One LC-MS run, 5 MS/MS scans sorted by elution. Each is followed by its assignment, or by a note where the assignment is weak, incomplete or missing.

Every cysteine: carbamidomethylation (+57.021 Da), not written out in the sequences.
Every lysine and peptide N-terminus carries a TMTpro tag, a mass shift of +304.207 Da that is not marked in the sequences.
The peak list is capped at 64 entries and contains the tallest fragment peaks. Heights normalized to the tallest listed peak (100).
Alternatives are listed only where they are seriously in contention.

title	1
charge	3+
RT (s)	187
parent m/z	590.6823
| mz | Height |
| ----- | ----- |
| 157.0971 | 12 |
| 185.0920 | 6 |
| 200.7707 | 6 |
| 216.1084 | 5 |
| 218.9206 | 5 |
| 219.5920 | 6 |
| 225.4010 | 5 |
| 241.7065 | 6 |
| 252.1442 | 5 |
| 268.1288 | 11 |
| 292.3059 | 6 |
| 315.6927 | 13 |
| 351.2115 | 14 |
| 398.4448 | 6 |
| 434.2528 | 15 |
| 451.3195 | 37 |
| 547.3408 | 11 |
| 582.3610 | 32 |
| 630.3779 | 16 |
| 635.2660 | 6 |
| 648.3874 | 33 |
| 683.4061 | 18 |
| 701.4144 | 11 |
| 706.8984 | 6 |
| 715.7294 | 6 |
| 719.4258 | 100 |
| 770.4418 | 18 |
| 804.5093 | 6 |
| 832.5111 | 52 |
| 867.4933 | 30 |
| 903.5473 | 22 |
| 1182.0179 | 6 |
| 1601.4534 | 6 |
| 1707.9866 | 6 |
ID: EITALAPSTMK
Estimated confidence: confident
Could also be: none
Matched peaks: PS-28 internal (157.0971), PS internal (185.0920), b1 (434.2528), y1 (451.3195), b2 (547.3408), y2 (582.3610), b3-18 (630.3779), b3 (648.3874), y3 (683.4061), b4-18 (701.4144), b4 (719.4258), y4 (770.4418), a5 (804.5093), b5 (832.5111), y5 (867.4933), b6 (903.5473)

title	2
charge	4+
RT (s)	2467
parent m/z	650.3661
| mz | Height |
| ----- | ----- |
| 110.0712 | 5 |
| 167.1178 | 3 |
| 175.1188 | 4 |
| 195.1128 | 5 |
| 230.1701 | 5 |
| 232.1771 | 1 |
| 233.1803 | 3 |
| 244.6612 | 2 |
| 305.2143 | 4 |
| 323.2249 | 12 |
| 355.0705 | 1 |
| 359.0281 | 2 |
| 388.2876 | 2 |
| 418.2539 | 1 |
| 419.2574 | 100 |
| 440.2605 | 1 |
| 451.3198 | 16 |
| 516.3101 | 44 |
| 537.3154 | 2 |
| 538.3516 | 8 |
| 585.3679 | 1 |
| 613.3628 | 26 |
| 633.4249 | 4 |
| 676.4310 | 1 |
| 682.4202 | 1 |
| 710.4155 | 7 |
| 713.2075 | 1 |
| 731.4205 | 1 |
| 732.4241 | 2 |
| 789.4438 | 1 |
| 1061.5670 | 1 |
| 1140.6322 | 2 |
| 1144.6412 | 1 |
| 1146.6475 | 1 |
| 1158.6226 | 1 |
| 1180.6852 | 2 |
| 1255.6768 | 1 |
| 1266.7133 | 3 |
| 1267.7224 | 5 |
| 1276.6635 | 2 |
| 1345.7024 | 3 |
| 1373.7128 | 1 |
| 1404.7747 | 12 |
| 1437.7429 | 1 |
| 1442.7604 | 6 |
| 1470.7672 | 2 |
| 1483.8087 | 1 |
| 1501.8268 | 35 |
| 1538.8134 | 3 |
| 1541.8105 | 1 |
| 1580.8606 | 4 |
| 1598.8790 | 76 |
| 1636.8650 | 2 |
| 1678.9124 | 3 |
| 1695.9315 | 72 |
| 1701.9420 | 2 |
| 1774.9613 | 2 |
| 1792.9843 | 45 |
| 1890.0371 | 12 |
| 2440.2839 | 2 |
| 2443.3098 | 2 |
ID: VEEEPPPPPPPPPPRTEK
Estimated confidence: tentative
Could also be: none
Matched peaks: cleaved tag (305.2143), y4(2+) (419.2574), y1 (451.3198), y6(2+) (516.3101), y8(2+) (613.3628), y10(2+) (710.4155), b9 (1276.6635), b10 (1373.7128), b11 (1470.7672)

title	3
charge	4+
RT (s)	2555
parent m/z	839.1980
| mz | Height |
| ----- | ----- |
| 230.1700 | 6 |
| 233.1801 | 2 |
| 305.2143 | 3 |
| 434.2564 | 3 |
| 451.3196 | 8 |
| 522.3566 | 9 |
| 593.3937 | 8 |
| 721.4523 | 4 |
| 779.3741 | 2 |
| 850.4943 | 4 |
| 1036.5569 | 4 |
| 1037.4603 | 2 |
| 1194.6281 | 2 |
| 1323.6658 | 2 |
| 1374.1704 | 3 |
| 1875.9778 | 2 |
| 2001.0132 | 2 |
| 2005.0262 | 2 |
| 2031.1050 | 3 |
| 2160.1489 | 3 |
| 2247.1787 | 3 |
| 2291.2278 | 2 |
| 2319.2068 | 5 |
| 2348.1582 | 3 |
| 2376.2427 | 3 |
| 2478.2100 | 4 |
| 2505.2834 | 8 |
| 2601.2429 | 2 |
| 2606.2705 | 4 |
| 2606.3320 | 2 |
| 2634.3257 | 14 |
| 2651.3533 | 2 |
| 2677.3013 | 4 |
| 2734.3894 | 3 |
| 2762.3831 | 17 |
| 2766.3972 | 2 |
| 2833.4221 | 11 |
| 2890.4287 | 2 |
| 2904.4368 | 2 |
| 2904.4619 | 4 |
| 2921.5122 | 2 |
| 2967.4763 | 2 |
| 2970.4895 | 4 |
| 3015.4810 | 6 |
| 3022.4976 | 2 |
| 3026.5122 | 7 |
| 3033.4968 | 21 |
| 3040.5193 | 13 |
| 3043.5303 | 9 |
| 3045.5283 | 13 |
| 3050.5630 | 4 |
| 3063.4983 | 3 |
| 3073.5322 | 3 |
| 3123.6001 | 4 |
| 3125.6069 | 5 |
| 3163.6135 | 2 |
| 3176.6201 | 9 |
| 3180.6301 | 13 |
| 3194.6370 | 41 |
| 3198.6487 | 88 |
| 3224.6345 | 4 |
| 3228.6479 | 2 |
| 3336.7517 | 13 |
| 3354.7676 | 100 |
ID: ESEEEEKKEESAGEEQAAK
Estimated confidence: fairly confident
Could also be: none
Matched peaks: cleaved tag (305.2143), b1 (434.2564), y1 (451.3196), y2 (522.3566), y3 (593.3937), y4 (721.4523), b4 (779.3741), y5 (850.4943), y7 (1036.5569), b6 (1037.4603), y9 (1194.6281), y10 (1323.6658), b9 (2031.1050), b10 (2160.1489), b11 (2247.1787)

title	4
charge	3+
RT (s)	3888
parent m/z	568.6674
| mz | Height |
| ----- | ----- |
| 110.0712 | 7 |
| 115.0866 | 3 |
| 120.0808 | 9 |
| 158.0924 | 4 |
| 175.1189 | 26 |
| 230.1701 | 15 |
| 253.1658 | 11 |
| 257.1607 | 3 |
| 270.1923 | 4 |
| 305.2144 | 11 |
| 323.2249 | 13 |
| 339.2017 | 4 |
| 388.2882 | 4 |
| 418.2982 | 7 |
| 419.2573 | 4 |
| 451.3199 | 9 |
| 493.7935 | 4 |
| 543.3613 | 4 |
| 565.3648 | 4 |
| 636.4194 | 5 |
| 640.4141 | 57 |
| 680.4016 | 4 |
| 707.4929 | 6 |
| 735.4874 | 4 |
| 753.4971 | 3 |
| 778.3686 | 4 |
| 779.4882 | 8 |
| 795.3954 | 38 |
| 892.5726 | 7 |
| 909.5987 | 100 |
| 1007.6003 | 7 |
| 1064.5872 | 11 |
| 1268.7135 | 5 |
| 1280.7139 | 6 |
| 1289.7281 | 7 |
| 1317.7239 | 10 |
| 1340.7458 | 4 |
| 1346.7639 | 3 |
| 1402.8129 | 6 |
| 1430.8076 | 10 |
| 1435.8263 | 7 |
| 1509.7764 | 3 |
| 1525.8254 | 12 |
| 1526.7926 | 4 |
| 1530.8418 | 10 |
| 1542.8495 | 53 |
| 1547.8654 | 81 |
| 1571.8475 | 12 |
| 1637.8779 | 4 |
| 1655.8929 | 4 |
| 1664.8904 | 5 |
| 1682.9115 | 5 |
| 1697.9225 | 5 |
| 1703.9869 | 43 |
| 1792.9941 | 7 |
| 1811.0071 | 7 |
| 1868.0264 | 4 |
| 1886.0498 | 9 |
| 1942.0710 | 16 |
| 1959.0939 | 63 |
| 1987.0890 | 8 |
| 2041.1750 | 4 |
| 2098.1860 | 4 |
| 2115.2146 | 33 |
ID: NNFDLRPGVIVR
Estimated confidence: confident
Could also be: none
Matched peaks: F immonium (120.0808), y1-17 (158.0924), y1 (175.1189), y2-17 (257.1607), cleaved tag (305.2144), b1 (419.2573), y5 (543.3613), y6 (640.4141), b4-17 (778.3686), y7-17 (779.4882), b4 (795.3954), y8-17 (892.5726), y8 (909.5987), y9-17 (1007.6003), b6 (1064.5872), y11-17 (1268.7135), a9 (1289.7281), b9 (1317.7239), a10 (1402.8129), b10 (1430.8076), p (1703.9869)

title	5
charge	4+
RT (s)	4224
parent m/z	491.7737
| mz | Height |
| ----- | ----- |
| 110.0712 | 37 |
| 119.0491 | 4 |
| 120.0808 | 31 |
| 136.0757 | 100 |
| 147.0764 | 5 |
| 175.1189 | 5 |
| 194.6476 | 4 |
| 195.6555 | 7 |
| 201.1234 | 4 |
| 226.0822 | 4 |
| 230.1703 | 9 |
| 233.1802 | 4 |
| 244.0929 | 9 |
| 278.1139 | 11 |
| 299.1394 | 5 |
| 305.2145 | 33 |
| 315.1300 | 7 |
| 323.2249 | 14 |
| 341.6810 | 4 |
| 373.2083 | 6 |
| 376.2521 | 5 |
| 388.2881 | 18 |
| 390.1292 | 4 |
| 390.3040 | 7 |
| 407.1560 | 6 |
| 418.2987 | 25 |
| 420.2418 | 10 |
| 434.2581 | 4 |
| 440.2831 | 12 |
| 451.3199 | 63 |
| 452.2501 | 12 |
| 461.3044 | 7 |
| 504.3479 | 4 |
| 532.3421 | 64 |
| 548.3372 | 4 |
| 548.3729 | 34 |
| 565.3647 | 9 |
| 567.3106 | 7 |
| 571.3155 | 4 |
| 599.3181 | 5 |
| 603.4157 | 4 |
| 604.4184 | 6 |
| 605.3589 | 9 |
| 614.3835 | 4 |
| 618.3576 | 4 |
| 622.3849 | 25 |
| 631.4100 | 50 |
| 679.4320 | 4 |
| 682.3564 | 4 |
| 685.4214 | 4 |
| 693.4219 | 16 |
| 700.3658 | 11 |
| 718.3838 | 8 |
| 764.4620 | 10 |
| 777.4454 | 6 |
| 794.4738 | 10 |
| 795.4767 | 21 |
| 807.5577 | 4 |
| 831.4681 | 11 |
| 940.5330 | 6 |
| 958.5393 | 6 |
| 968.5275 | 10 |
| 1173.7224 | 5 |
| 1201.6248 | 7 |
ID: INVYYNEAAGNK
Estimated confidence: confident
Could also be: none
Matched peaks: Y immonium (136.0757), NE-18 internal (226.0822), NE internal (244.0929), YN internal (278.1139), cleaved tag (305.2145), NEA internal (315.1300), a1 (390.3040), YNE internal (407.1560), b1 (418.2987), y1 (451.3199), a2 (504.3479), b2 (532.3421), y2-17 (548.3372), y2 (565.3647), a3 (603.4157), y3-17 (605.3589), b3-17 (614.3835), y3 (622.3849), b3 (631.4100), y4 (693.4219), y5 (764.4620), b4-17 (777.4454), b4 (794.4738)

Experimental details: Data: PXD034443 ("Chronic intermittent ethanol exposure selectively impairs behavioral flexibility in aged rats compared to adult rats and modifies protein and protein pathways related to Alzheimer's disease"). The material is from Rattus norvegicus. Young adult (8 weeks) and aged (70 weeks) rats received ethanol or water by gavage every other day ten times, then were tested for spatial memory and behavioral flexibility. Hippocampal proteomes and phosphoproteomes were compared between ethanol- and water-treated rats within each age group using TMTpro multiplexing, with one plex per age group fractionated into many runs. Sample details: material: hippocampus; time: young adult (8 weeks old at start); tmt mix: ethanol gavage and water gavage rats; fraction: 9. Digestion was done with trypsin. The data come from Q Exactive HF.